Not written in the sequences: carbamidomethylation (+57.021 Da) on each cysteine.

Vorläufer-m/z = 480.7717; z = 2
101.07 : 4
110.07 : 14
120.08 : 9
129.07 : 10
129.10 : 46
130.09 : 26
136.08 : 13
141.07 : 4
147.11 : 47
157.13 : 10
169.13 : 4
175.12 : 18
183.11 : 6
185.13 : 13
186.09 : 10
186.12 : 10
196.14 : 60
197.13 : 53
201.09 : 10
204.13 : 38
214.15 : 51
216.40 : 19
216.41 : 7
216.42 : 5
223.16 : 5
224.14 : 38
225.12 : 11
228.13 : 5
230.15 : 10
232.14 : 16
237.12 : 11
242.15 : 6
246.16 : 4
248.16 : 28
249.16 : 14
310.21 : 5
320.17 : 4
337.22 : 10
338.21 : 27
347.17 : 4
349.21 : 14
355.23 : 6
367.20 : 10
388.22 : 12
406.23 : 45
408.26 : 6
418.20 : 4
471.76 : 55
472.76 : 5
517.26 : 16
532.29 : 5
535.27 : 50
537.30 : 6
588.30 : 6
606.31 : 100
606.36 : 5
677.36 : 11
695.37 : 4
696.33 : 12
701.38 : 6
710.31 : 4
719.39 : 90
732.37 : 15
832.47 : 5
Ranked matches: {"QLLAEGTTK": 0.99}
Bond coverage: 8 of 8 | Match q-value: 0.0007 | Precursor neutral mass: 959.529 Da | Stretches of unproven order: none
Explained peaks:
a1: 101.07
y1-18: 129.10
y1-17: 130.09
y1: 147.11
int(LA-28): 157.13
int(LA): 185.13
int(AE): 201.09
a2: 214.15
b2-18: 224.14
b2-17: 225.12
y2-18: 230.15
b2: 242.15
y2: 248.16
b3-18: 337.22
b3-17: 338.21
y3: 349.21
b3: 355.23
y4-18: 388.22
y4: 406.23
b4-18: 408.26
precursor-18^2: 471.76
y5-18: 517.26
y5: 535.27
b5-18: 537.30
y6-18: 588.30
y6: 606.31
b7-18: 695.37
y7-18: 701.38
y7: 719.39
y8: 832.47

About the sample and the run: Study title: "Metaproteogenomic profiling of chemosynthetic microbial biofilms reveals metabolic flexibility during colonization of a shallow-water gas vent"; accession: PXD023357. Sample details: organism: microbial mat metagenome (Epsilon- and Gammaproteobacteria); material: filamentous microbial biofilm; setting: shallow-water marine gas vent, about 3 m depth; extract: total protein, Laemmli buffer and urea, in-gel trypsin digest; method: label-free nanoLC-MS/MS, C18, Q Exactive HF, data-dependent acquisition. enzyme=trypsin.